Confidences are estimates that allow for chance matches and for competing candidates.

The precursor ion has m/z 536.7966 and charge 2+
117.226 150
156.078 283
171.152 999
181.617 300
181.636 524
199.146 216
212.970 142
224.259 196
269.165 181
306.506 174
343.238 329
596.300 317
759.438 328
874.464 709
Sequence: VVDTDLSPVK
How sure: 0.90
PTMs: none
Monoisotopic mass: 1071.5812 Da
Share of listed intensity explained: 53%
Backbone bonds with an ion: 3 of 9
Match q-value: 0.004
Stretches of unproven order: T4-S7, P8-K10
Ions assigned: 171.152 (a2), 199.146 (b2), 343.238 (y3), 759.438 (y7), 874.464 (y8)

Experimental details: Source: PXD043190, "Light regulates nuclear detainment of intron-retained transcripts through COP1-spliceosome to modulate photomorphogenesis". Sample source (organism): Arabidopsis thaliana. The sample: genotype: DCS1 overexpression (YFP tag); treatment: immunoprecipitation bait DCS1 (YFP tag). Digestion of the proteins employed trypsin. Fragment spectra were generated by HCD and measured on Orbitrap Fusion.